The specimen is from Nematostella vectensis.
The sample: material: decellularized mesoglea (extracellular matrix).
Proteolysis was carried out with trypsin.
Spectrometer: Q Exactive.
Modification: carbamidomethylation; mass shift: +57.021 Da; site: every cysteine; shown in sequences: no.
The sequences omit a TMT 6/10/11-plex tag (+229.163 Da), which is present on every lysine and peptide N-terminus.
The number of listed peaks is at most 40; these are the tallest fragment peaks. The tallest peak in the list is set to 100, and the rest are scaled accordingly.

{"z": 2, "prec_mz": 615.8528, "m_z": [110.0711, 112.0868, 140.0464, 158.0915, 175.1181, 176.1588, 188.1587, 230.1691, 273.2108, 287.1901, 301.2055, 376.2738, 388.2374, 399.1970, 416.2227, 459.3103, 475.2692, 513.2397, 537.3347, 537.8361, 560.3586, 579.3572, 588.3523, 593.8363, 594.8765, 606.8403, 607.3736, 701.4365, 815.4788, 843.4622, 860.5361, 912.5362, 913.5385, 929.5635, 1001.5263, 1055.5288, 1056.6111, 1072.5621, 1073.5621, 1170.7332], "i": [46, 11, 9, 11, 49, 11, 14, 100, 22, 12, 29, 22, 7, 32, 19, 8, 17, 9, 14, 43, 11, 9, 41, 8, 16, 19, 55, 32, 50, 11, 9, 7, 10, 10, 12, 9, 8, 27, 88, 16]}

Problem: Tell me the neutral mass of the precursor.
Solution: Subtract 1.00728 from the m/z and multiply the result by 2: 1229.691 Da.

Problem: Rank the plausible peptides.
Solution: GTSIINPGSR (99%)

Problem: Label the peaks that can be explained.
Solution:
112.0868 → immonium R-NH3
158.0915 → y1-NH3
175.1181 → y1
230.1691 → whole tag
287.1901 → b1
388.2374 → b2
399.1970 → y4-NH3
416.2227 → y4
475.2692 → b3
513.2397 → y5-NH3
560.3586 → a4
588.3523 → b4
606.8403 → p-H2O^2+
701.4365 → b5
815.4788 → b6
843.4622 → y8
912.5362 → b7

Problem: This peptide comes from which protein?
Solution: Uncharacterized protein (NEMVEDRAFT_v1g197323, A7RHT8), residues 186 to 195.